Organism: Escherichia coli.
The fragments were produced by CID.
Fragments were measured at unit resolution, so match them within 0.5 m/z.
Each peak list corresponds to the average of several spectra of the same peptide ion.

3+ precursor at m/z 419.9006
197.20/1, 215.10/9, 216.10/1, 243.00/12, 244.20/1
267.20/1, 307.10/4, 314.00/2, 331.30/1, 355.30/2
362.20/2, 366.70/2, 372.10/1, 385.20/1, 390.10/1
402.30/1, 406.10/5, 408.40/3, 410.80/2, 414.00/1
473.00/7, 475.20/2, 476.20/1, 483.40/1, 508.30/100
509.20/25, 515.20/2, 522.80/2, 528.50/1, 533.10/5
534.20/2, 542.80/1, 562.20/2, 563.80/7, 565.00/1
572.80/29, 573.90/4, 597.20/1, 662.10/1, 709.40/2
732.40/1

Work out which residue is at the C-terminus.
K, that is, lysine.

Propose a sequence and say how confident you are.
LEAVLAKPEC(cam)K (secure, 99%)

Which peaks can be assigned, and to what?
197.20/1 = ?, 215.10/9 = a2, 216.10/1 = ?, 243.00/12 = b2, 244.20/1 = ?
267.20/1 = ?, 307.10/4 = y2, 314.00/2 = b3, 331.30/1 = ?, 355.30/2 = ?
362.20/2 = ?, 366.70/2 = ?, 372.10/1 = ?, 385.20/1 = ?, 390.10/1 = ?
402.30/1 = ?, 406.10/5 = ?, 408.40/3 = ?, 410.80/2 = ?, 414.00/1 = ?
473.00/7 = y8^2+, 475.20/2 = ?, 476.20/1 = ?, 483.40/1 = ?, 508.30/100 = y9^2+
509.20/25 = ?, 515.20/2 = y4-H2O, 522.80/2 = ?, 528.50/1 = ?, 533.10/5 = y4
534.20/2 = y4 13C, 542.80/1 = ?, 562.20/2 = ?, 563.80/7 = y10-H2O^2+, 565.00/1 = ?
572.80/29 = y10^2+, 573.90/4 = ?, 597.20/1 = ?, 662.10/1 = ?, 709.40/2 = ?
732.40/1 = ?